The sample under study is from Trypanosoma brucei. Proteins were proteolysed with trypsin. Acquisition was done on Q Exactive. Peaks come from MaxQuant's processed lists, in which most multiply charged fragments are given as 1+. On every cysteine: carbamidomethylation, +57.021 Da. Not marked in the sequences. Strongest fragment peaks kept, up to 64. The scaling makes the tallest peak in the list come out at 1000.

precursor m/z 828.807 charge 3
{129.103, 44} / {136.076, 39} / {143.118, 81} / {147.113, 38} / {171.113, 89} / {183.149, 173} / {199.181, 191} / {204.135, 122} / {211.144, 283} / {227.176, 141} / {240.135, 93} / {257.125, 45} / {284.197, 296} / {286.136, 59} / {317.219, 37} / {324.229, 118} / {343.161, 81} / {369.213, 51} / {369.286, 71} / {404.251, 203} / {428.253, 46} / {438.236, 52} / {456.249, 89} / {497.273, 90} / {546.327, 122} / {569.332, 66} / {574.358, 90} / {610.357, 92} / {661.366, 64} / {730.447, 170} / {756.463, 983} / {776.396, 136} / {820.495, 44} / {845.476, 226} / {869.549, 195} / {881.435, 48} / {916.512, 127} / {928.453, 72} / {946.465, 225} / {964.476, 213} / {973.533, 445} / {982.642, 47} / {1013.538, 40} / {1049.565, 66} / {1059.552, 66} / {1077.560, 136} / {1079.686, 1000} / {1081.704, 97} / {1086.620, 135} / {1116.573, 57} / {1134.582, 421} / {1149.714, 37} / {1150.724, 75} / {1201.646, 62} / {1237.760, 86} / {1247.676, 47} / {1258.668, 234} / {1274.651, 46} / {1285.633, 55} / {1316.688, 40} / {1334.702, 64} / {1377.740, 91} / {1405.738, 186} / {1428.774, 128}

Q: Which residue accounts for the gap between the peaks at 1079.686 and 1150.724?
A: Observed difference: 71.038. Matching residue: alanine (A). Residue mass: 71.037.

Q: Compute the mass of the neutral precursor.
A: 2483.399 Da, found by subtracting 1.00728 from the m/z and multiplying the difference by 3.

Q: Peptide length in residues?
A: 23 residues.

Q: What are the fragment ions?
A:
ion	m/z
y1 +K	147.113
y5	546.327
y7 +PI	756.463
y8 +I	869.549
y9 +I	982.642
y10 +P	1079.686
y11 +A	1150.724
y12 +S	1237.760
b5	661.366
b6 +D	776.396
b8 +ST	964.476
b9 +I	1077.560
b10 +G	1134.582
b11 +L	1247.676
b12 +S	1334.702
b13 +A	1405.738
y1-H2O	129.103
b8-H2O	946.465
b9-H2O	1059.552
b10-H2O	1116.573
b12-H2O	1316.688
a9	1049.565
a13	1377.740
int IG-CO	143.118
int IG	171.113
int PI-CO	183.149
int II-CO	199.181
int PI	211.144
int II	227.176
int IGL	284.197
int PII	324.229
int LSAP	369.213
int PISAQ	497.273
int PISAQL	610.357
Y immonium	136.076

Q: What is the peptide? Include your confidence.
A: IRDYIDSTIGLSAPIIPISAQLK
ID confidence: very strong, 99%
Alternative assignments: -

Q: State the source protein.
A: protein-synthesizing GTPase (Tb11.01.4830, Q382L1), residues 214 to 236.

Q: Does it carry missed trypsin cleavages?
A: 1 (after R2).